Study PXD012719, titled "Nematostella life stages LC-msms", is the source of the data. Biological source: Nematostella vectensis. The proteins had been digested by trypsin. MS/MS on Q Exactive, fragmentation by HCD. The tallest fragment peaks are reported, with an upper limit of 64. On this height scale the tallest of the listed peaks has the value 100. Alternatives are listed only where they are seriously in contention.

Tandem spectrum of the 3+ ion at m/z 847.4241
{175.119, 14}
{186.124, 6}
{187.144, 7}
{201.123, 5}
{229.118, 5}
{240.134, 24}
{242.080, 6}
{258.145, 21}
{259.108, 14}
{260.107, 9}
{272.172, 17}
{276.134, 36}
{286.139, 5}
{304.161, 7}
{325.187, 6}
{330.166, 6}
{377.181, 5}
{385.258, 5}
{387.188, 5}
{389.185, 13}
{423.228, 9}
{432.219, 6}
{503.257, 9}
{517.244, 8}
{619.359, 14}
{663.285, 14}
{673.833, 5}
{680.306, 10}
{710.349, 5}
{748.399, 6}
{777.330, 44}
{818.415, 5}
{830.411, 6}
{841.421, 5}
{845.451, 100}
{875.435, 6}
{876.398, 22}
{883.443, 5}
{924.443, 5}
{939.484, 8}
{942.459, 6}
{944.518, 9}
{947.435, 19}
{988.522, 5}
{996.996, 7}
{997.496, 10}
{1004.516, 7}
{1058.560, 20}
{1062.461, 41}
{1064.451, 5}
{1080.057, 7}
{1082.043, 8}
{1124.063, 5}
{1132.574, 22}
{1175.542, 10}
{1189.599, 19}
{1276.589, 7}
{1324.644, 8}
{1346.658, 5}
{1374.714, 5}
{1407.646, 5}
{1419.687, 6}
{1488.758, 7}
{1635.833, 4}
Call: FQTGLDLEFNK[Carboxymethyl]MNVPESFLPR
Est. probability: 0.70
Peak annotations:
mz,ion
175.119,y1
259.108,b2-NH3
272.172,y2
276.134,b2
286.139,internal GLD
377.181,b3
385.258,y3
387.188,internal TGLD
423.228,y7^2
619.359,y5
748.399,y6
841.421,precursor-H2O^3
845.451,y7
883.443,y14^2
944.518,y8
997.496,y16^2
1058.560,y9
1124.063,y19-H2O^2
1189.599,y10